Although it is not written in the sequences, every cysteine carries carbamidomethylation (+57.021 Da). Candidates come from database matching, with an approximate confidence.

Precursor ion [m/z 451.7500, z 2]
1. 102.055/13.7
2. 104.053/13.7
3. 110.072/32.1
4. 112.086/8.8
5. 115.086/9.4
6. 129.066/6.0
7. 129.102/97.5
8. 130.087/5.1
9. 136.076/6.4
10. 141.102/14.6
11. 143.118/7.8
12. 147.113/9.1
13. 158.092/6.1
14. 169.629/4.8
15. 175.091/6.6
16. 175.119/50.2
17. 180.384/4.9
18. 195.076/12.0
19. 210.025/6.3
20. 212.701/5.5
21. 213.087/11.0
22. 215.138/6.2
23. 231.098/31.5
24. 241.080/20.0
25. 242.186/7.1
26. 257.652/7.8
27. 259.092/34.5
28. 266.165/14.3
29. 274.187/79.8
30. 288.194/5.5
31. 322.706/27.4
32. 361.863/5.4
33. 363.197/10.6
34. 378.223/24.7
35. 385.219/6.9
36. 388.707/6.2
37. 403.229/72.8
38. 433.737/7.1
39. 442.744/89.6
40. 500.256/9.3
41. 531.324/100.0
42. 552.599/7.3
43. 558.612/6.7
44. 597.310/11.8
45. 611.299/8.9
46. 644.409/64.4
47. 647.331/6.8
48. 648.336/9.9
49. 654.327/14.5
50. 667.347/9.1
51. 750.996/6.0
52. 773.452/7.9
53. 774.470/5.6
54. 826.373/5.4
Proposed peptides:
1) EEIKEVR [95%]
2) EELKEVR [5%]
Mass alone cannot separate the I and L versions.
Calculated monoisotopic mass: 901.4869 Da
Error: -1.6 ppm
Share of listed intensity explained: 64%
Bonds covered: 6 of 6
Assignments (best match):
| m/z | ion |
|---|---|
| 102.055 | a1 |
| 112.086 | Imm-R-NH3 |
| 158.092 | y1-NH3 |
| 175.119 | y1 |
| 231.098 | a2 |
| 241.080 | b2-H2O |
| 242.186 | internal IK |
| 257.652 | y4-NH3++ |
| 259.092 | b2 |
| 266.165 | y4++ |
| 274.187 | y2 |
| 322.706 | y5++ |
| 378.223 | y6-H2O++ |
| 385.219 | y3-H2O |
| 403.229 | y3 |
| 442.744 | precursor-H2O++ |
| 531.324 | y4 |
| 611.299 | b5-H2O |
| 644.409 | y5 |
| 773.452 | y6 |

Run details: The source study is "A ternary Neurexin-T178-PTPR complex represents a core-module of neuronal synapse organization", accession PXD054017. Species listed for the study: Mus musculus and Rattus norvegicus. Proteins were proteolysed with trypsin.